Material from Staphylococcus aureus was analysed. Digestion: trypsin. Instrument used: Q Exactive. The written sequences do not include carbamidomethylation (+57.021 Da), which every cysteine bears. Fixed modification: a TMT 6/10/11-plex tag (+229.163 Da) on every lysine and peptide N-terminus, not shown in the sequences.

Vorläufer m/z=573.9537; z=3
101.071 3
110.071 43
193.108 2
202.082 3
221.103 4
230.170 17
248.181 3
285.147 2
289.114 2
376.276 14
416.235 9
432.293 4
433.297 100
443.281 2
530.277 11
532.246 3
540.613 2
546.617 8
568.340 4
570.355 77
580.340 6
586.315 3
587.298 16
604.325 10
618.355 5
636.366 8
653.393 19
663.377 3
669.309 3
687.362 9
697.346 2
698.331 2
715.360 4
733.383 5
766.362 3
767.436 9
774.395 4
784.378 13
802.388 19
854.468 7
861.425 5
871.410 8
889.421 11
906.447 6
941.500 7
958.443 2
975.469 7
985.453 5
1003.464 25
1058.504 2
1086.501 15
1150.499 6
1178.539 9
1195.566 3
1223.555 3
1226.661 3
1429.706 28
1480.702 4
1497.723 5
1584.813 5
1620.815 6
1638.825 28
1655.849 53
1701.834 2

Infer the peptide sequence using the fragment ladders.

The precursor appears at m/z 573.9537 with charge 3+; its neutral mass is 1718.839 Da.

y ions, from the C-terminus, starting at water plus a proton (19.018):
y1 376.276: +357.258 = K(+229.16)
y2 433.297: +57.021 = G
y3 570.355: +137.058 = H
Subtracting the last y ion from MH+: 1149.49 = a gap that this step does not resolve

The b series is read from the N-terminus and starts from a proton (1.007):
b? 416.235: +415.228 = perhaps W, or A + D, or E + G, after taking off the terminal +229.16 (order unknown)
b? 530.277: +114.042 = N
b? 587.298: +57.021 = G
b? 715.360: +128.062 = Q
b? 802.388: +87.028 = S
b? 889.421: +87.033 = S
b? 1003.464: +114.043 = N
b? 1150.499: +147.035 = M(+15.99)
Taking water and the last b ion from MH+ leaves 551.34 = a gap that this step does not resolve

The steps fix (415.228 Da)NGQSSNM(+15.99)HGK, where a mass stands for residues that they leave open.

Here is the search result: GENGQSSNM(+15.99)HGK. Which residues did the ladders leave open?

The gap of 415.228 is (+229.16)-GE, calculated 415.227.
Peptide mass: 1718.841 Da (calculated).

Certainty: 0.99
Peak assignments:
376.276 y1
433.297 y2
570.355 y3
416.235 b2
530.277 b3
587.298 b4
715.360 b5
802.388 b6
889.421 b7
1003.464 b8
1150.499 b9
653.393 y4-CH4SO
767.436 y5-CH4SO
854.468 y6-CH4SO
941.500 y7-CH4SO
697.346 b5-H2O
698.331 b5-NH3
784.378 b6-H2O
871.410 b7-H2O
985.453 b8-H2O
1086.501 b9-CH4SO
1223.555 b10-CH4SO
687.362 a5
774.395 a6
861.425 a7
975.469 a8
202.082 internal-SN
289.114 internal-SSN
101.071 Imm-Q
110.071 Imm-H
230.170 tag ion